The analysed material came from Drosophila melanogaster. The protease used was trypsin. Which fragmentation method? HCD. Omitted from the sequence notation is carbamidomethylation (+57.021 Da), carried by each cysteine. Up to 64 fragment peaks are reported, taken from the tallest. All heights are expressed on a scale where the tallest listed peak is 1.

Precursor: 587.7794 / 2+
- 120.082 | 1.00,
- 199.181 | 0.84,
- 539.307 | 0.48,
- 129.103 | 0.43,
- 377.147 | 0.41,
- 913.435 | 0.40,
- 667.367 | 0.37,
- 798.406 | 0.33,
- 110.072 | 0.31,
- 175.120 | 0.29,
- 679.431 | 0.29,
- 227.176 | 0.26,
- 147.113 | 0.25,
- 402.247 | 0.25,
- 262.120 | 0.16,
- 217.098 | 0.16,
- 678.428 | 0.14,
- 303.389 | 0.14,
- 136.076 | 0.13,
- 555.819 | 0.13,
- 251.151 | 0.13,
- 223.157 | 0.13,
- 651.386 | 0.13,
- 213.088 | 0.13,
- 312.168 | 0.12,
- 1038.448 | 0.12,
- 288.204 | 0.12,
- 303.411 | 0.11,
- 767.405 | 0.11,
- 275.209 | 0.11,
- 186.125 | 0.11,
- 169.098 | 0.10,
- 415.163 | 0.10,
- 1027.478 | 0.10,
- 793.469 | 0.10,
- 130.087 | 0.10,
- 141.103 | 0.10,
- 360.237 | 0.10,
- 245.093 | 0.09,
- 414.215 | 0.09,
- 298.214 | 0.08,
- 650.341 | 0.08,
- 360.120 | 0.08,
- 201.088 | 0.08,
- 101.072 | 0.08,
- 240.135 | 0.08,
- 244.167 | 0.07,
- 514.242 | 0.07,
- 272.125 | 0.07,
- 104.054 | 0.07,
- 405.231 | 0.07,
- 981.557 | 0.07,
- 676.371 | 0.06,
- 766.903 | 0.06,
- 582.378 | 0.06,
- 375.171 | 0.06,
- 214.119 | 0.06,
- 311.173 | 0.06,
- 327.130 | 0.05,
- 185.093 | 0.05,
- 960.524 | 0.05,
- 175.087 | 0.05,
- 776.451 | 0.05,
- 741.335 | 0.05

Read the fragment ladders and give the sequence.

Precursor neutral mass is 1173.544 Da (m/z 587.7794, charge state 2+).

y series, C-terminal end first, starting from the mass of water plus a proton (19.018):
y1 175.120: +156.102 = R
y2 288.204: +113.084 = L/I
y3 402.247: +114.043 = N
y4 539.307: +137.060 = H
y5 667.367: +128.060 = Q
y6 798.406: +131.039 = M
y7 913.435: +115.029 = D
y8 1027.478: +114.043 = N
From the final y ion to the full peptide (MH+): 147.07 = F

In the b series, reading runs from the N-terminus and begins at a proton (1.007):
b2 262.120: +261.113 = a gap that may be F + N (this step gives no order)
b3 377.147: +115.027 = D

Record: peptide FNDMQHNLR, matched; mass 1173.535 Da, calculated. The steps do not tell L from I, so the letters chosen there are not shown by the ladders.

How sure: 99%
Explained peaks: {"101.07": "imm Q", "104.05": "imm M", "110.07": "imm H", "120.08": "imm F", "175.12": "y1", "245.09": "b2-NH3", "262.12": "b2", "288.20": "y2", "360.12": "b3-NH3", "377.15": "b3", "402.25": "y3", "514.24": "y8++", "539.31": "y4", "650.34": "y5-NH3", "667.37": "y5", "798.41": "y6", "913.44": "y7", "1027.48": "y8"}